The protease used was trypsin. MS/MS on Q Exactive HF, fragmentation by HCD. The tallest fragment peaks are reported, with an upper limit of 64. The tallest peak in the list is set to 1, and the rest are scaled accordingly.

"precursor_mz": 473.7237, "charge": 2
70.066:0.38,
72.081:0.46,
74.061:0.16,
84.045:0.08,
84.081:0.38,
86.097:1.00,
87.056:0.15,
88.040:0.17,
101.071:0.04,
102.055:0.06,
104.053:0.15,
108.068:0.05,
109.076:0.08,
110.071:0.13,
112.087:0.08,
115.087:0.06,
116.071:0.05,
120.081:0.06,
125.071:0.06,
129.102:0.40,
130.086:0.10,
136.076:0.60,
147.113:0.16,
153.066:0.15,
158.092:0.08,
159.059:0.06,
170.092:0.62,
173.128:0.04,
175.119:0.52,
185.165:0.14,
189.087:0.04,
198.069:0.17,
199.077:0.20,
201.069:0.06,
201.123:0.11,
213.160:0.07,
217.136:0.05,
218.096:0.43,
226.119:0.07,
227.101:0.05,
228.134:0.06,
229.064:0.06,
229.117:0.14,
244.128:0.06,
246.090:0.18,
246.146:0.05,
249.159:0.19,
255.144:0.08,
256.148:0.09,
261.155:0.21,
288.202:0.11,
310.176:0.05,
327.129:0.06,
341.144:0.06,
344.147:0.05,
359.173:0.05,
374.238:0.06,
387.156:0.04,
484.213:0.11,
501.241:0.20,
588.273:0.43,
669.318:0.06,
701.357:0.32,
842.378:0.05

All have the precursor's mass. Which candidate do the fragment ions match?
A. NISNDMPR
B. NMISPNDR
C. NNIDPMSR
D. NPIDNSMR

B = NMISPNDR. Matched b and y ions: 2 for A, 6 for B, 1 for C and 1 for D.

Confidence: secure, 98%
Ion assignments:
  175.119 y1
  501.241 y4
  588.273 y5
  701.357 y6
  246.090 b2
  359.173 b3
  158.092 y1-NH3
  484.213 y4-NH3
  229.064 b2-NH3
  87.056 a1
  218.096 a2
  327.129 PND internal
  70.066 immonium P
  86.097 immonium L/I
  88.040 immonium D
  104.053 immonium M
  112.087 immonium R-NH3